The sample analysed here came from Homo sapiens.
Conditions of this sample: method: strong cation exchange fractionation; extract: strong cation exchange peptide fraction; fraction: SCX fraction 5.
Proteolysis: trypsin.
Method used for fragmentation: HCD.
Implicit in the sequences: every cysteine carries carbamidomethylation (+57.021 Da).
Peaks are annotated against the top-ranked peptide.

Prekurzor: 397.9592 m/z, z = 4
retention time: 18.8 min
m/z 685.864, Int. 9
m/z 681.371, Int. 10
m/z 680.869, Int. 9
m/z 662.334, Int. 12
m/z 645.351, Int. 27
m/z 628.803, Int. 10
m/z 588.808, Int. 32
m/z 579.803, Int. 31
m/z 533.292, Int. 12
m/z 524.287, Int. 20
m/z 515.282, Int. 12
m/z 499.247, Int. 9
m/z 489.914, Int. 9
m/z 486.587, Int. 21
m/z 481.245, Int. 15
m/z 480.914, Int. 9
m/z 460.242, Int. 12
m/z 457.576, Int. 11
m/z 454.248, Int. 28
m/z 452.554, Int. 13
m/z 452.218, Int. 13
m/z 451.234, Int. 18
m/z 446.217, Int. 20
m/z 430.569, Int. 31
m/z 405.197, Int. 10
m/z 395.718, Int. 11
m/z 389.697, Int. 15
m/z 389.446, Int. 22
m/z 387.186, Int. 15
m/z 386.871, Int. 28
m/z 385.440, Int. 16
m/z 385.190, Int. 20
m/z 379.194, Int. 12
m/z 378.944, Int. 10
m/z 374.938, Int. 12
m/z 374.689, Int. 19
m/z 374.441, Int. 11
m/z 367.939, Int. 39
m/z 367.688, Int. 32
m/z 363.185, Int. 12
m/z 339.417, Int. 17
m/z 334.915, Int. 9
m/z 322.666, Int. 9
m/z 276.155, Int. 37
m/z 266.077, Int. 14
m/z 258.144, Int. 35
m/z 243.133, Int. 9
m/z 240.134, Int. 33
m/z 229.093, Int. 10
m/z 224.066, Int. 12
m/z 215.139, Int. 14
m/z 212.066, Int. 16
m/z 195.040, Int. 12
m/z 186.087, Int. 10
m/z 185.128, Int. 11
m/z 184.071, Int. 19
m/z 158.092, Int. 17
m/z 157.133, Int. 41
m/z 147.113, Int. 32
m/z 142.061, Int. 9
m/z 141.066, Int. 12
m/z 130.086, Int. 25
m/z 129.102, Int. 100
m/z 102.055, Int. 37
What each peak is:
mz,ion
147.113,y1 +K
276.155,y2 +E
405.197,y3 +E
533.292,y4 +K
662.334,y5 +E
395.718,y6^2 +K
460.242,y7^2 +E
524.287,y8^2 +K
588.808,y9^2 +E
645.351,y10^2 +L
430.569,y10^3
680.869,y11^2 +A
454.248,y11^3
229.093,b2 +NN
129.102,y1-18
130.086,y1-17
258.144,y2-18
387.186,y3-18
515.282,y4-18
322.666,y5-18^2
451.234,y7-18^2
579.803,y9-18^2
212.066,b2-17
102.055,imm(E)
681.371,y11^2 13C
Call: NNALEKEKEKEEK (99%)
Chemical formula: C66H113N19O26 | Theoretical neutral mass: 1587.8104 Da | Bond coverage: 11 of 12 | Neutral mass: 1587.808 Da